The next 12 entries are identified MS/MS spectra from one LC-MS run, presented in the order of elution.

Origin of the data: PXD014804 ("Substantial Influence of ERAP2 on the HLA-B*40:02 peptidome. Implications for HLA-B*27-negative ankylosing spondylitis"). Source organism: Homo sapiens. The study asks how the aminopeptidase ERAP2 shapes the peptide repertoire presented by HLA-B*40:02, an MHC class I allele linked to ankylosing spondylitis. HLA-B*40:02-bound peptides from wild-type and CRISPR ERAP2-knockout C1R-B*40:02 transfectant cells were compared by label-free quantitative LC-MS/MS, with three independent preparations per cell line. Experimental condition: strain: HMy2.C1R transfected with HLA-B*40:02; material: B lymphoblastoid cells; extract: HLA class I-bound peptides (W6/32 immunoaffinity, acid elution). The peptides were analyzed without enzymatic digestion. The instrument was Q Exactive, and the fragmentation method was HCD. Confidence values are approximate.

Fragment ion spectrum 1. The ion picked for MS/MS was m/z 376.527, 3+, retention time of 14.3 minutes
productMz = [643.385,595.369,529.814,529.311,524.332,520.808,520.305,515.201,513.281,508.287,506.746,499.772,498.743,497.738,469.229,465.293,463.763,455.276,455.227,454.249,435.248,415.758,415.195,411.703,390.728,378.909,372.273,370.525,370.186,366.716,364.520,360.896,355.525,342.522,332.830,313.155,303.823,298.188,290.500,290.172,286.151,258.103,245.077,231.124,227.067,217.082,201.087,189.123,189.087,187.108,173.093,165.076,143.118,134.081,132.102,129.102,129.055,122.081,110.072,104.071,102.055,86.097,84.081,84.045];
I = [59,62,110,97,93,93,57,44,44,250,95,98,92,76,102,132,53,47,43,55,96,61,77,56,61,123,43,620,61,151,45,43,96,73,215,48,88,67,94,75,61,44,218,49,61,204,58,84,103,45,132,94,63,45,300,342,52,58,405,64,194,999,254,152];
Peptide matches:
  EEHHAHRVL (prob. 99%)
Chemical formula: C48H74N18O14
Calculated monoisotopic mass: 1126.5632 Da
Order taken from the database: H6-V8
Assigned peaks: 84.045 [immonium E-H2O], 86.097 [immonium L/I], 102.055 [a1+], 110.072 [immonium H], 132.102 [y1+], 258.103 [b4-H2O++], 290.500 [y7+++], 298.188 [y5++], 366.716 [y6++], 370.525 [precursor-H2O+++], 435.248 [y7++], 498.743 [b8++], 499.772 [y8++], 515.201 [b4-H2O+], 524.332 [y4+], 595.369 [y5+]

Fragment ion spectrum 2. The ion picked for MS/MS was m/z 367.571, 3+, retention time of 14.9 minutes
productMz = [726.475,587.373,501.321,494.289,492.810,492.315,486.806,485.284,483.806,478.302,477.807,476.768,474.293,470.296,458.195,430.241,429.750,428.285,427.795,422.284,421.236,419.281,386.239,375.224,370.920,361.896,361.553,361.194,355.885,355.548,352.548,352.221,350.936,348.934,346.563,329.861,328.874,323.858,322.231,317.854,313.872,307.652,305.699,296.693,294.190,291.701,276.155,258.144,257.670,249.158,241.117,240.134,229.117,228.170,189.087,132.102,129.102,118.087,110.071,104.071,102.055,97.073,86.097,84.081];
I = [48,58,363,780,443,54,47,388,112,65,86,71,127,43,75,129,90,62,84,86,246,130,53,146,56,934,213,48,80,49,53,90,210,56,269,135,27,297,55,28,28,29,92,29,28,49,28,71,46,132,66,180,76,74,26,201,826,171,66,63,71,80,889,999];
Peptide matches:
  KEKKLVKEV (prob. 99%)
Chemical formula: C50H93N13O14
Calculated monoisotopic mass: 1099.6965 Da
Order taken from the database: none
Assigned peaks: 84.081 [immonium K-NH3], 86.097 [immonium L/I], 102.055 [immonium E], 118.087 [y1+], 229.117 [y2-H2O+], 240.134 [b2-H2O+], 241.117 [b2-NH3+], 249.158 [b4-NH3++], 257.670 [b4++], 258.144 [b2+], 294.190 [y5++], 305.699 [b5-NH3++], 361.896 [precursor-NH3+++], 375.224 [y3+], 386.239 [b3+], 419.281 [b7-NH3++], 422.284 [y7++], 427.795 [b7++], 470.296 [int. LVKE], 474.293 [y4+], 477.807 [y8-H2O++], 483.806 [b8-NH3++], 486.806 [y8++], 492.315 [b8++], 587.373 [y5+], 726.475 [b6+]

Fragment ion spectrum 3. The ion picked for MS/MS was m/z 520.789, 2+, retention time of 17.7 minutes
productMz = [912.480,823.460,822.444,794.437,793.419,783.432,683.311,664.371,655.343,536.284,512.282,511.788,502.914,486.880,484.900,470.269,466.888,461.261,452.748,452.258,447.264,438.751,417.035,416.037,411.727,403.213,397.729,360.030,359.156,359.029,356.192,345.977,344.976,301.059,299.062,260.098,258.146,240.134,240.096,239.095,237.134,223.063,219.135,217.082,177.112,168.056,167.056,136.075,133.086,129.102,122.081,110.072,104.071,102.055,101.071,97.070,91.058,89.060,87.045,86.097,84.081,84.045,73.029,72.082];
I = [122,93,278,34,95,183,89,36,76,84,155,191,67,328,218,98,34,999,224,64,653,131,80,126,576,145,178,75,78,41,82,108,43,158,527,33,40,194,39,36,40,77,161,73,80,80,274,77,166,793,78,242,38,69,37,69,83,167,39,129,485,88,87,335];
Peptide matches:
  KEKGLEHVT (prob. 99%)
Chemical formula: C45H77N13O15
Calculated monoisotopic mass: 1039.5662 Da
Order taken from the database: G4-E6
Assigned peaks: 72.082 [immonium V], 84.045 [immonium E-H2O], 84.081 [immonium K-NH3], 86.097 [immonium L/I], 102.055 [y1-H2O+], 110.072 [immonium H], 219.135 [y2+], 237.134 [int. HV], 240.134 [b2-H2O+], 258.146 [b2+], 356.192 [y3+], 403.213 [b7-NH3++], 411.727 [b7++], 452.258 [b8-H2O++], 452.748 [b8-NH3++], 461.261 [b8++], 511.788 [precursor-H2O++], 512.282 [precursor-NH3++], 655.343 [y6+], 783.432 [y7+], 822.444 [b7+], 912.480 [y8+]

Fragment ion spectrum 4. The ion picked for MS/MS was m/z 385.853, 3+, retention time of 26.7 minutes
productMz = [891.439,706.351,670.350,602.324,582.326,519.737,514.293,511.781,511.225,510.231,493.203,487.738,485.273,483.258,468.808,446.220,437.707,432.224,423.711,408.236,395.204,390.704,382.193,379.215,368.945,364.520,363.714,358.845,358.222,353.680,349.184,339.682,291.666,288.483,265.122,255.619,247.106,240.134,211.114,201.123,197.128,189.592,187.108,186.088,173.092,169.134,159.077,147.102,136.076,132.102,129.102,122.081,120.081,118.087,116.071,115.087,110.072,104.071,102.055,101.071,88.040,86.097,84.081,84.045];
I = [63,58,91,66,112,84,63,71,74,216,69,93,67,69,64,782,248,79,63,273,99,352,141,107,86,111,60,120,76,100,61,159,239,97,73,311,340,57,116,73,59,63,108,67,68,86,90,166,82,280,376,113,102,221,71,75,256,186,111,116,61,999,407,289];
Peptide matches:
  KEHDPVGQM[Oxidation]V (prob. 99%)
Chemical formula: C48H78N14O17S
Calculated monoisotopic mass: 1154.5390 Da
Order taken from the database: K1-H3, P5-V6
Assigned peaks: 84.045 [immonium E-H2O], 84.081 [immonium K-NH3], 88.040 [immonium D], 101.071 [immonium Q], 102.055 [immonium E], 110.072 [immonium H], 118.087 [y1+], 189.592 [b3-NH3++], 201.123 [y2-CH4SO+], 240.134 [b2-H2O+], 247.106 [b4-NH3++], 255.619 [b4++], 265.122 [y2+], 353.680 [b6++], 364.520 [precursor-CH4SO+++], 382.193 [b7++], 395.204 [b3+], 437.707 [b8-NH3++], 446.220 [b8++], 485.273 [y5-CH4SO+], 493.203 [b4-NH3+], 510.231 [b4+], 511.225 [b9-NH3++], 519.737 [b9++], 582.326 [y6-CH4SO+], 706.351 [b6+], 891.439 [b8+]

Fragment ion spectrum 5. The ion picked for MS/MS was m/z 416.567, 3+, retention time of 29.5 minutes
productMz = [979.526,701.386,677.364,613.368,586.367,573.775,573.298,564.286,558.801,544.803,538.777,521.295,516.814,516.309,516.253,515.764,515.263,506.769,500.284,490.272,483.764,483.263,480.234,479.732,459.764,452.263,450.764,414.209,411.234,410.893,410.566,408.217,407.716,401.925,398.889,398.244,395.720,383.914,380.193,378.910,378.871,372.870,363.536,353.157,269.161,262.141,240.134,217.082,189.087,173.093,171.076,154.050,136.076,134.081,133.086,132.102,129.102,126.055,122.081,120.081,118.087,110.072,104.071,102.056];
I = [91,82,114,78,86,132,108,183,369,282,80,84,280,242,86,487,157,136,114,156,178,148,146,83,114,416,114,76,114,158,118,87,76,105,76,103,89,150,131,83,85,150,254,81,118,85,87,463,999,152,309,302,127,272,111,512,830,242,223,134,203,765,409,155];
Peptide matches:
  SEKHVRLEHL (prob. 90%)
Chemical formula: C54H90N18O16
Calculated monoisotopic mass: 1246.6782 Da
Order taken from the database: S1-E2, H4-E8
Assigned peaks: 102.056 [immonium E], 110.072 [immonium H], 132.102 [y1+], 173.093 [b3++], 189.087 [a2+], 217.082 [b2+], 269.161 [y2+], 380.193 [y3-H2O+], 410.566 [precursor-H2O+++], 410.893 [precursor-NH3+++], 452.263 [y7++], 490.272 [b8++], 516.309 [y8++], 516.814 [y8++ isotope], 558.801 [b9++], 979.526 [b8+]

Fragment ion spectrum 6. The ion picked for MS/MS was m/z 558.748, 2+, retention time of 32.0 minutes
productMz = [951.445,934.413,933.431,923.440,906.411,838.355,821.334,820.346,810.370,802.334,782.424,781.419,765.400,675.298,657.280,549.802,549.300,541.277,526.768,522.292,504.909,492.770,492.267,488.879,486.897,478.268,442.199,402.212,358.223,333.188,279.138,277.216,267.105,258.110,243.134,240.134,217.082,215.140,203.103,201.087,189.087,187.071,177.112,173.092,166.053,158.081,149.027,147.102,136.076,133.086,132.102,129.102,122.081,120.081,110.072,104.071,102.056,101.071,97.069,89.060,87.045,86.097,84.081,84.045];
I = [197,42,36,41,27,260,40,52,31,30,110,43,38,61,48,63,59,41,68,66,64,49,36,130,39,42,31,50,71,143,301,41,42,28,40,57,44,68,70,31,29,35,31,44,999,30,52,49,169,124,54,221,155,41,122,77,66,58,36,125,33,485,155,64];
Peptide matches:
  KEDNSTYIM[Oxidation] (prob. 90%)
Chemical formula: C46H73N11O19S
Calculated monoisotopic mass: 1115.4805 Da
Order taken from the database: K1-T6
Assigned peaks: 84.045 [immonium E-H2O], 84.081 [immonium K-NH3], 86.097 [immonium L/I], 102.056 [immonium E], 136.076 [immonium Y], 166.053 [y1+], 189.087 [int. ST], 215.140 [y2-CH4SO+], 240.134 [b2-H2O+], 279.138 [y2+], 442.199 [y3+], 657.280 [b6-H2O+], 675.298 [b6+], 820.346 [b7-H2O+], 821.334 [b7-NH3+], 838.355 [b7+], 933.431 [b8-H2O+], 934.413 [b8-NH3+], 951.445 [b8+]

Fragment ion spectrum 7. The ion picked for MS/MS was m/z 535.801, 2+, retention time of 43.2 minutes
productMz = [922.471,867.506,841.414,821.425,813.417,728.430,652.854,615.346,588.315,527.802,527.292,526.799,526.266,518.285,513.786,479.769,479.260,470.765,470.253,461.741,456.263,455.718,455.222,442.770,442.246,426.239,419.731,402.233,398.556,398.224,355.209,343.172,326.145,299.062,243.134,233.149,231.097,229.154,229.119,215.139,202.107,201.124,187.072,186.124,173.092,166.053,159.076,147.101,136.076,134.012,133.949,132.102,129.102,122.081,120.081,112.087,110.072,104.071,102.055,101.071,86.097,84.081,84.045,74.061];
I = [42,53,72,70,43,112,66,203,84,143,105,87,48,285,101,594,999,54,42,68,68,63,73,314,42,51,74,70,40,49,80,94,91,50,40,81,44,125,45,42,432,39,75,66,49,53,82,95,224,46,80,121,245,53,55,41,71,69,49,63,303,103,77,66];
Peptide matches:
  GERLPRETL (prob. 99%)
Chemical formula: C45H79N15O15
Calculated monoisotopic mass: 1069.5880 Da
Order taken from the database: G1-E2, P5-R6
Assigned peaks: 74.061 [immonium T], 84.045 [immonium E-H2O], 86.097 [immonium L/I], 102.055 [immonium E], 112.087 [immonium R-NH3], 132.102 [y1+], 159.076 [a2+], 187.072 [b2+], 215.139 [y2-H2O+], 233.149 [y2+], 326.145 [b3-NH3+], 343.172 [b3+], 355.209 [b6++], 419.731 [b7++], 442.770 [y7++], 456.263 [b4+], 461.741 [b8-NH3++], 470.253 [b8++], 526.799 [precursor-H2O++], 527.292 [precursor-NH3++], 615.346 [y5+], 728.430 [y6+], 821.425 [b7-NH3+], 867.506 [y7-NH3+], 922.471 [b8-NH3+]

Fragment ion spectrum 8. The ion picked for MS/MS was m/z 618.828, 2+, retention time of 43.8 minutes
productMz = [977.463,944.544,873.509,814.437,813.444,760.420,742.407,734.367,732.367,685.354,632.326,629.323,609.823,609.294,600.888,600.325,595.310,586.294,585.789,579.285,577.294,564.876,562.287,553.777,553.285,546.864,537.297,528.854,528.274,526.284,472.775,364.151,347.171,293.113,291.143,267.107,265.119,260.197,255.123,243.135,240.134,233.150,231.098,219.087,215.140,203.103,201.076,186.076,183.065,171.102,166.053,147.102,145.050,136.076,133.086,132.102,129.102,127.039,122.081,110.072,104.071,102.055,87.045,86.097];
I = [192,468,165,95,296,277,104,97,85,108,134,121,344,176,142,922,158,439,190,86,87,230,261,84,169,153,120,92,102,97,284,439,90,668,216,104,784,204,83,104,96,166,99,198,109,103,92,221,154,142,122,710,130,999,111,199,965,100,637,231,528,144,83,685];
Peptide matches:
  YEALKENEKL (prob. 99%)
Chemical formula: C55H89N13O19
Calculated monoisotopic mass: 1235.6398 Da
Order taken from the database: N7-E8
Assigned peaks: 86.097 [immonium L/I], 102.055 [immonium E], 132.102 [y1+], 136.076 [immonium Y], 260.197 [y2+], 265.119 [a2+], 293.113 [b2+], 364.151 [b3+], 472.775 [y8++], 537.297 [y9++], 553.285 [b9++], 609.823 [precursor-H2O++], 632.326 [y5+], 734.367 [b6+], 742.407 [y6-H2O+], 760.420 [y6+], 873.509 [y7+], 944.544 [y8+], 977.463 [b8+]

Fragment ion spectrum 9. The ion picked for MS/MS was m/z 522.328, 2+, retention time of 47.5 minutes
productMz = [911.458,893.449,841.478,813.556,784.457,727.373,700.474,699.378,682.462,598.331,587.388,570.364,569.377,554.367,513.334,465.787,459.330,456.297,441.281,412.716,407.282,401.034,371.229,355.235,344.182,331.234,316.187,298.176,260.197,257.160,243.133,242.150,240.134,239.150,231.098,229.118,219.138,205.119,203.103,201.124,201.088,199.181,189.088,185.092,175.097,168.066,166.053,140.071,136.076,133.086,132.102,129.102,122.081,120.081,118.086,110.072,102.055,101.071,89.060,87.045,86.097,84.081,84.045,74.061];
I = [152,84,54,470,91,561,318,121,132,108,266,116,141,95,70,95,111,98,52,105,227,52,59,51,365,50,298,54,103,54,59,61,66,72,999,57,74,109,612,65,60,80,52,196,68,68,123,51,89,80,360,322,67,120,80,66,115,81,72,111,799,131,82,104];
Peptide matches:
  TELIQKAKL (prob. 99%)
Chemical formula: C47H86N12O14
Calculated monoisotopic mass: 1042.6386 Da
Order taken from the database: T1-E2
Assigned peaks: 74.061 [a1+], 84.045 [immonium E-H2O], 84.081 [immonium K-NH3], 86.097 [immonium L/I], 101.071 [immonium Q], 102.055 [immonium E], 132.102 [y1+], 203.103 [a2+], 231.098 [b2+], 242.150 [int. IQ], 243.133 [int. EL], 257.160 [int. QK], 260.197 [y2+], 316.187 [a3+], 331.234 [y3+], 344.182 [b3+], 355.235 [int. LIQ], 407.282 [y7++], 441.281 [int. IQKA], 459.330 [y4+], 570.364 [y5-NH3+], 587.388 [y5+], 700.474 [y6+], 784.457 [b7+], 813.556 [y7+]

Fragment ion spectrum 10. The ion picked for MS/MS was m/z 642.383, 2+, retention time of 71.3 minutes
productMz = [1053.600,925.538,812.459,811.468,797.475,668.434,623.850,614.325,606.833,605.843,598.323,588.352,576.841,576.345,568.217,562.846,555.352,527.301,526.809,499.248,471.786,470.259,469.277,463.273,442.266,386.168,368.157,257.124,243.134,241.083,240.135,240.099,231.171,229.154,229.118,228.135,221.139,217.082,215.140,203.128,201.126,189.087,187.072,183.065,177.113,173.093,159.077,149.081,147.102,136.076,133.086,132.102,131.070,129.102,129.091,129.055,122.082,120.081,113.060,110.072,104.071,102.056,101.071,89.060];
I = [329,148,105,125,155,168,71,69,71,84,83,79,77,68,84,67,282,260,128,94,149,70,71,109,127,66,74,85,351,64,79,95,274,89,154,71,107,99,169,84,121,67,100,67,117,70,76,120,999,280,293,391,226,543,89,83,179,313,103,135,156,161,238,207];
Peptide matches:
  IEKAILEQQVL (prob. 99%)
Chemical formula: C58H102N14O18
Calculated monoisotopic mass: 1282.7497 Da
Order taken from the database: I1-E2, K3-A4
Assigned peaks: 101.071 [immonium Q], 102.056 [immonium E], 132.102 [y1+], 215.140 [a2+], 231.171 [y2+], 243.134 [b2+], 368.157 [int. EQQ-H2O], 386.168 [int. EQQ], 442.266 [b4+], 463.273 [b8++], 469.277 [y4-H2O+], 470.259 [y4-NH3+], 527.301 [b9++], 555.352 [b5+], 576.841 [b10++], 598.323 [y5-H2O+], 668.434 [b6+], 797.475 [b7+], 925.538 [b8+], 1053.600 [b9+]

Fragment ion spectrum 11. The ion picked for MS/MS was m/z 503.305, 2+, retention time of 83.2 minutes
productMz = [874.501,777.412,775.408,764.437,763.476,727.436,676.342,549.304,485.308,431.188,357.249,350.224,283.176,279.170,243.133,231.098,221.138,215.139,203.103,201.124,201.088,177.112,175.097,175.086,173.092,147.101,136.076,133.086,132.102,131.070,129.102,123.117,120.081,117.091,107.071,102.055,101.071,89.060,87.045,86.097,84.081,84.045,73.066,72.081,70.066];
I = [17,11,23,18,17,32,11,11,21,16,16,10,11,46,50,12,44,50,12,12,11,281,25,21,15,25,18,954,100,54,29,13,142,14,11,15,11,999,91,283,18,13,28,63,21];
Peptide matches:
  LEKVGSIFL (prob. 85%)
  other (prob. 15%)
Chemical formula: C48H80N10O13
Calculated monoisotopic mass: 1004.5906 Da
Order taken from the database: L1-E2, K3-I7
Assigned peaks: 72.081 [immonium V], 84.045 [immonium E-H2O], 84.081 [immonium K-NH3], 86.097 [immonium L/I], 102.055 [immonium E], 120.081 [immonium F], 132.102 [y1+], 215.139 [a2+], 243.133 [b2+], 279.170 [y2+], 727.436 [b7+], 763.476 [y7+], 874.501 [b8+]

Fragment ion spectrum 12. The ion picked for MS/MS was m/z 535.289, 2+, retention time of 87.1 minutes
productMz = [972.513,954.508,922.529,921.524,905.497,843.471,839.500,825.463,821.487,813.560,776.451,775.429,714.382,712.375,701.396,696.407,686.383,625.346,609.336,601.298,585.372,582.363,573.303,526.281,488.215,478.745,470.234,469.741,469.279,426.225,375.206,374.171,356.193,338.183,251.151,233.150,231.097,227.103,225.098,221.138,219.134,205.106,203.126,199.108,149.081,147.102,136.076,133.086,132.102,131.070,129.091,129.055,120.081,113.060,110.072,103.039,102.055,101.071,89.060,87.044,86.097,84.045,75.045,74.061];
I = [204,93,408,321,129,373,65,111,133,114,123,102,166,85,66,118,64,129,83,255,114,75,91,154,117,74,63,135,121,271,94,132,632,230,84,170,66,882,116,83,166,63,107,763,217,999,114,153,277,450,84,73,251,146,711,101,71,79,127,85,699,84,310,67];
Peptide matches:
  PEFNLIHSL (prob. 99%)
Chemical formula: C50H76N12O14
Calculated monoisotopic mass: 1068.5604 Da
Order taken from the database: none
Assigned peaks: 84.045 [immonium E-H2O], 86.097 [immonium L/I], 102.055 [immonium E], 110.072 [immonium H], 120.081 [immonium F], 132.102 [y1+], 199.108 [a2+], 219.134 [y2+], 225.098 [int. HS], 227.103 [b2+], 251.151 [int. IH], 338.183 [y3-H2O+], 356.193 [y3+], 374.171 [b3+], 426.225 [b7++], 469.279 [y4+], 469.741 [b8++], 488.215 [b4+], 526.281 [precursor-H2O++], 573.303 [a5+], 582.363 [y5+], 601.298 [b5+], 686.383 [a6+], 696.407 [y6+], 714.382 [b6+], 825.463 [y7-H2O+], 843.471 [y7+], 954.508 [y8-H2O+], 972.513 [y8+]